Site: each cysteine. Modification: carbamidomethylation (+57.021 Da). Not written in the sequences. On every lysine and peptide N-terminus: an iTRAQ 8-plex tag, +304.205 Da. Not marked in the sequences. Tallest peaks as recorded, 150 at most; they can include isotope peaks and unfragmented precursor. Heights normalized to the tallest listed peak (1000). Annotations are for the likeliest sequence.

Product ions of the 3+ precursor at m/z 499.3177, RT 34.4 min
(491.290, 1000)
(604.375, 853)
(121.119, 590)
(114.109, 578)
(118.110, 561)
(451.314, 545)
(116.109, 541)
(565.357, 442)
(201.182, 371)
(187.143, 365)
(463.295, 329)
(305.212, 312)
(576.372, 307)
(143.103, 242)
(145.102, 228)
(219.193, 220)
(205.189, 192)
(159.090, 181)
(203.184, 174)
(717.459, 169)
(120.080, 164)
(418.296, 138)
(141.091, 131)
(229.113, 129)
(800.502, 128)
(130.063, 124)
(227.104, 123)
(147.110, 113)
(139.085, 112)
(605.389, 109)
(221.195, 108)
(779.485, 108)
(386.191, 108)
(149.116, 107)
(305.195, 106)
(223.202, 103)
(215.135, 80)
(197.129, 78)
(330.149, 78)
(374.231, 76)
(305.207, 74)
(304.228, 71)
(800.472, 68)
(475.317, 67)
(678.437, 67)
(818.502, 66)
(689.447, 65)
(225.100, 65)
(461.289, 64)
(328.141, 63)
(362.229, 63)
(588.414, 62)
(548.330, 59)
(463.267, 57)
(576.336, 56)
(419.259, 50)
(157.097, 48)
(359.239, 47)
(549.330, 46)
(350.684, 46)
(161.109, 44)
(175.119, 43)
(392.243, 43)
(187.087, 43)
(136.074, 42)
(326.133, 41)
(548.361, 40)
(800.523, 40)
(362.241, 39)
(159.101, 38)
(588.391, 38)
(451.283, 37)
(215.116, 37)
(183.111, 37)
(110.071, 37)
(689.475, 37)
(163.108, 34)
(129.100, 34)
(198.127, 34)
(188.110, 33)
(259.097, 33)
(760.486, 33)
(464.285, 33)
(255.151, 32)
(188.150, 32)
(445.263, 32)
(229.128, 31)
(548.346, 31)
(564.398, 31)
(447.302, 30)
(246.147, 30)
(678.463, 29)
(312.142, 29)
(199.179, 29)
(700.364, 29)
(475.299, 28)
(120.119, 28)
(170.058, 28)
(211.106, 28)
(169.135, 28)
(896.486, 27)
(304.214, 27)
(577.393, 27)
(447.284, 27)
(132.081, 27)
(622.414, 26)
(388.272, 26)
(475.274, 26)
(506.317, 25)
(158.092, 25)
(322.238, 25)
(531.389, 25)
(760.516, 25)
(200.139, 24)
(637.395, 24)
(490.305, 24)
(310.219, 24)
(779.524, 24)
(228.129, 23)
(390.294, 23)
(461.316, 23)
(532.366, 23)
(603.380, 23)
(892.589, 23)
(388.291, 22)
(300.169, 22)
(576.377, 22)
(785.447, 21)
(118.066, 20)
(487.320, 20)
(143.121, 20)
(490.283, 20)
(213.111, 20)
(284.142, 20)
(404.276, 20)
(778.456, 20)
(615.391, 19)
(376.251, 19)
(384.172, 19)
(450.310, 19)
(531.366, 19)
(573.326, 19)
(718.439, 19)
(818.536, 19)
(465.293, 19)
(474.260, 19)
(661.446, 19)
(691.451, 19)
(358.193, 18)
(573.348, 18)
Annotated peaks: y1 +K at 451.314, y2 +N at 565.357, y3 +L at 678.437, y4 +T at 779.485, b1 +W at 491.290, b2 +L at 604.375, b3 +I at 717.459, b4 +T at 818.502, y2-NH3 at 548.330, b4-H2O at 800.502, a1 at 463.295, a2 at 576.372, a3 at 689.447, imm(W) at 159.090, whole tag at 305.212, reporter at 114.109, reporter at 116.109, reporter at 118.110, reporter at 120.119, reporter at 121.119
Candidate sequences:
* WLITLNK 99%
Modifications: only the fixed ones
Monoisotopic mass: 1494.9384 Da
Explained intensity: 49%
Backbone bonds with an ion: 6 of 6
Protein match: Eukaryotic translation initiation factor 4E (EIF4E, A0ABI8A062)
Species: Felis catus
Order taken from the database: none

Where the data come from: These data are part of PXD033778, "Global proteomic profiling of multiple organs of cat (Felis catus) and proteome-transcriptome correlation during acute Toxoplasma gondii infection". Origin (species): Felis catus. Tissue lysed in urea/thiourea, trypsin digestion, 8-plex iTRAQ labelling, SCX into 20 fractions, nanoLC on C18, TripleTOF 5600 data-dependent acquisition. Experimental condition: time: 7 days post-infection. The protease here was trypsin. Analysis was carried out on TripleTOF 5600.